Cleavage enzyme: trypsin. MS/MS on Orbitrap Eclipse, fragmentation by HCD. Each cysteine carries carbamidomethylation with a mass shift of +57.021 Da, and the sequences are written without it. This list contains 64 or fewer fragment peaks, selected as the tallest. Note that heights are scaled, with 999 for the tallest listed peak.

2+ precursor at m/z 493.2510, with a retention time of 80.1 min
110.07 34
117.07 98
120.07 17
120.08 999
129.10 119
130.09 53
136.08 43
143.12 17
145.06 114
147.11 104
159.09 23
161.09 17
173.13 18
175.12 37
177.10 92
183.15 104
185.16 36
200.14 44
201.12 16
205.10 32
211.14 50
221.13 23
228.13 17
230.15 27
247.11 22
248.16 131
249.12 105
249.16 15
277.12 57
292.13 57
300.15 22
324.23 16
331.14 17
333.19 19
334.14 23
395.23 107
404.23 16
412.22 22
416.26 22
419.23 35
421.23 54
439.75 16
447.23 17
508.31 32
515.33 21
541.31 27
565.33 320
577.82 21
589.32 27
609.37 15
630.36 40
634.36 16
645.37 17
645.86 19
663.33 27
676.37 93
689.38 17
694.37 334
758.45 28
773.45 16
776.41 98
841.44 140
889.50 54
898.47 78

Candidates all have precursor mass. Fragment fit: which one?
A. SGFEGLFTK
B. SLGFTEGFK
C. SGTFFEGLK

SGFEGLFTK, listed as A. Compare the matched b and y ions: 11 for A, 3 for B and 5 for C.

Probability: 99%
Fragment annotation: [(147.11, "y1"), (248.16, "y2"), (395.23, "y3"), (508.31, "y4"), (565.33, "y5"), (694.37, "y6"), (841.44, "y7"), (421.23, "y7++"), (898.47, "y8"), (145.06, "b2"), (292.13, "b3"), (129.10, "y1-H2O"), (130.09, "y1-NH3"), (230.15, "y2-H2O"), (676.37, "y6-H2O"), (412.22, "y7-H2O++"), (117.07, "a2"), (177.10, "GF-CO internal"), (205.10, "GF internal"), (221.13, "FT-CO internal"), (249.12, "FT internal"), (277.12, "FE internal"), (300.15, "EGL internal"), (334.14, "GFE internal"), (419.23, "GLFT internal"), (120.08, "imm. F")]